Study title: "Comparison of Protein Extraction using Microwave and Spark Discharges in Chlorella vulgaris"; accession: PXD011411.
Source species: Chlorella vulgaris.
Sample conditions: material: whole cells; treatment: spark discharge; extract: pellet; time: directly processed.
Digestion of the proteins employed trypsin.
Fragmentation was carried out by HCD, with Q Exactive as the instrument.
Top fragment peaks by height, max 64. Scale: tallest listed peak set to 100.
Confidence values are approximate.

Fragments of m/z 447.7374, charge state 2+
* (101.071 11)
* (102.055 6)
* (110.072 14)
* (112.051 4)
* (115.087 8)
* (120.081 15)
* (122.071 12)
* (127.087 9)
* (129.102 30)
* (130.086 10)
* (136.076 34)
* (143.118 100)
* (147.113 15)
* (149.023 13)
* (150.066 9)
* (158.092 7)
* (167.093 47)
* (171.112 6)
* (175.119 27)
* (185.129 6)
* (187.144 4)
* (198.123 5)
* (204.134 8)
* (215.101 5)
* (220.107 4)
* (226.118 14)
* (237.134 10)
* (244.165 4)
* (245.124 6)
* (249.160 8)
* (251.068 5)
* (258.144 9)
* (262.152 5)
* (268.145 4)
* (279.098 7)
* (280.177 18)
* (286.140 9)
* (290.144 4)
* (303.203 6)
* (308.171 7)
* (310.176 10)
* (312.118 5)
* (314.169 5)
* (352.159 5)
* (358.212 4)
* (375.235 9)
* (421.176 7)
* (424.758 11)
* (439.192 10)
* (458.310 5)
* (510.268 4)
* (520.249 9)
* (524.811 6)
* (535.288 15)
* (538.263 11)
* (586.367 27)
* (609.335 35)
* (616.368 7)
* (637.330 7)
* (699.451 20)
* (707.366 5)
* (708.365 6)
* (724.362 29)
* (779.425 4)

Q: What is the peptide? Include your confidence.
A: [Carbamidomethyl]-LDYALSR
Probability correct: 85%

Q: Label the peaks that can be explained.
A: imm. Y = 136.076 | a1 = 143.118 | y1-NH3 = 158.092 | b1 = 171.112 | y1 = 175.119 | y2-NH3 = 245.124 | a2 = 258.144 | y2 = 262.152 | b2 = 286.140 | y3-NH3 = 358.212 | y3 = 375.235 | y5 = 609.335 | y6 = 724.362

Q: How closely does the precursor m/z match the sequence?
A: The deviation from the calculated m/z of 447.7376 is -0.5 ppm.

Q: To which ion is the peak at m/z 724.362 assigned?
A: That's y6 at m/z 724.362, in other words the last 6 residues (DYALSR), charge 1+.